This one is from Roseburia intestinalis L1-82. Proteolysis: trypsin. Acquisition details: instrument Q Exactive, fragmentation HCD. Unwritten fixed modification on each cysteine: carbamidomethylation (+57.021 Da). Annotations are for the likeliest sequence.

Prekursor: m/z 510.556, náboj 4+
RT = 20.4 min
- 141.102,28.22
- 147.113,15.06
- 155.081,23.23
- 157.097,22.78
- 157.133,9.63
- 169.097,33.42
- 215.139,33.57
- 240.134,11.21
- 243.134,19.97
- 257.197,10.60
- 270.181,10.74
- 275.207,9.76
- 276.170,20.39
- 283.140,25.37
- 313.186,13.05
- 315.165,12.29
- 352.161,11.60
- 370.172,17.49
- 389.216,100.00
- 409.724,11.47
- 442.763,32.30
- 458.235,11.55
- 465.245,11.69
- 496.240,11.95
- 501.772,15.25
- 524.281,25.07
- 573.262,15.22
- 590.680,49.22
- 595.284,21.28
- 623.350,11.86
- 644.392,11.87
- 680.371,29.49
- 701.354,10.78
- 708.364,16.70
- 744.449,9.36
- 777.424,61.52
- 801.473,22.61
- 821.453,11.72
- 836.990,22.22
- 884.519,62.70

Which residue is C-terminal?
Lysine, K.

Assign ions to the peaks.
mz,ion
147.11,y1 +K
275.21,y2 +K
884.52,y8
442.76,y8++
644.39,y11++ +FKK
744.45,y13++ +SI
801.47,y14++ +N
836.99,y15++ +A
590.68,y16+++ +P
157.10,b2 +GV
270.18,b3 +I
257.20,y2-H2O
283.14,internal-PAN
315.17,internal-NSI
370.17,internal-PANS

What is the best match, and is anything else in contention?
GVIPANSIFKKPGEVVQKK (0.99)

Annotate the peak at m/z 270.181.
It is b3 at m/z 270.181: the first 3 residues (GVI), charge 1+.

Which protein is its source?
Bacterial transferase hexapeptide repeat protein (ROSINTL182_08665, C7GFF8), residues 207 to 225; the same sequence is also encoded elsewhere (other genes: 1).